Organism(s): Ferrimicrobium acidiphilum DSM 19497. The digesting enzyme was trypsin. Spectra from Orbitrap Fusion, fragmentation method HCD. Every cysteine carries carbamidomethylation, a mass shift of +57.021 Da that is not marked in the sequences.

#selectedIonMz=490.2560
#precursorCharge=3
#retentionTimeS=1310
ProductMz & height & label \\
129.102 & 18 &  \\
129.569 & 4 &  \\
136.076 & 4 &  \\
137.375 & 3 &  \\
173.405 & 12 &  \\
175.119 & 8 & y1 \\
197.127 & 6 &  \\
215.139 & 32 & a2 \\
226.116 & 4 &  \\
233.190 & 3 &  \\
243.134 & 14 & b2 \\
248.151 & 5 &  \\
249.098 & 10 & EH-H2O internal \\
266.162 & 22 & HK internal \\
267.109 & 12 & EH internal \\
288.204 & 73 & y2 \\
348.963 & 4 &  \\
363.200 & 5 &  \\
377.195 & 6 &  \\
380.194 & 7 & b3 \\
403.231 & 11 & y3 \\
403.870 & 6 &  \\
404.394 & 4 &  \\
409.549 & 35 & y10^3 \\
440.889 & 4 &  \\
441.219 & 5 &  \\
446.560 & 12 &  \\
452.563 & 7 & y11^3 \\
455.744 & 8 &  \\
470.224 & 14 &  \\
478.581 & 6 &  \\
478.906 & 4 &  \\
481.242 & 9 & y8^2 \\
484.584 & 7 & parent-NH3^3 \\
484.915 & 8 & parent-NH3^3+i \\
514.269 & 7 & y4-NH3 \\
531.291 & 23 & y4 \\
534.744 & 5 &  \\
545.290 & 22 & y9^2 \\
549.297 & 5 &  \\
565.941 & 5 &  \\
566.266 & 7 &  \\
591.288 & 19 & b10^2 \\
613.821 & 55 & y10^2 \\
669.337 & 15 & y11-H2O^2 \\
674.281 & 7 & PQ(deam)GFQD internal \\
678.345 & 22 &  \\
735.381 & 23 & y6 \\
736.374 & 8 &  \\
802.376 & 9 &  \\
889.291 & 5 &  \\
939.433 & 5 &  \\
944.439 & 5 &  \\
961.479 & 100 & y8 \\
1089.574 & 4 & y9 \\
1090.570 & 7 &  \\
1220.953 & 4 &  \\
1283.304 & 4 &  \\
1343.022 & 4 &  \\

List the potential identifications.
LEHKPQ(deam)GFQDLR [very likely]